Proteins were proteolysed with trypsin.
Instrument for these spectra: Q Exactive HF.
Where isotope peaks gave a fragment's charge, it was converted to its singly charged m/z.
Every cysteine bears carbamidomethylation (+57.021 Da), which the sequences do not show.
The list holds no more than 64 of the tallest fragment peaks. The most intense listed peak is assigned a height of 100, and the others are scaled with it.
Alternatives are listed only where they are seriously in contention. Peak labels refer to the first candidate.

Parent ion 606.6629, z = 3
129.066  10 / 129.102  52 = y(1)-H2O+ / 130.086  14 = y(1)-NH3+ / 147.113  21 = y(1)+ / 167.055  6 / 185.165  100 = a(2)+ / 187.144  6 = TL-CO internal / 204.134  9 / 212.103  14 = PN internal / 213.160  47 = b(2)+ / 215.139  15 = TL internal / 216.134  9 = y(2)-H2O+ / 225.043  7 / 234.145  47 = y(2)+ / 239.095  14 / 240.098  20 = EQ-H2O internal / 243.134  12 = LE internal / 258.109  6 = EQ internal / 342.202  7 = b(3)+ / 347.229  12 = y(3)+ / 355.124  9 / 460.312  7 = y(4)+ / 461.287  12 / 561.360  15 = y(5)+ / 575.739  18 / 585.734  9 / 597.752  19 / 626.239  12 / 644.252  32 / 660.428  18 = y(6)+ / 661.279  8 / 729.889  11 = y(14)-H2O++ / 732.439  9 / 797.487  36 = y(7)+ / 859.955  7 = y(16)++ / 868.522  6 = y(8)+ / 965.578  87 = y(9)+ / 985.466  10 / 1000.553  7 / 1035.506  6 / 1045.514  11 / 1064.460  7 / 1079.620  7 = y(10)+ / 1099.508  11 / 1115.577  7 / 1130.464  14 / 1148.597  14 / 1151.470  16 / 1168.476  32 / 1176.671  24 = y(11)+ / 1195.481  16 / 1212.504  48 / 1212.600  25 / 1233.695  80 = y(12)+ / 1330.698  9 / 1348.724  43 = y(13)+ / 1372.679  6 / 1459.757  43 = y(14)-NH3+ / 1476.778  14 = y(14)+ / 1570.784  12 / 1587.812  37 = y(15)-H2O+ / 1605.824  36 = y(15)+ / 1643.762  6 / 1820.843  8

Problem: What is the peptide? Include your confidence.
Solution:
* VLEQN[Deamidated]GPNPAHVTLISK, 98%

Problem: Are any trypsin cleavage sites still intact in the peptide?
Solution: No missed cleavages.

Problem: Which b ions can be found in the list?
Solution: b2 and b3.

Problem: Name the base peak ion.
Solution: m/z 185.165 represents a(2)+, namely the first 2 residues (VL), charge 1+, minus CO.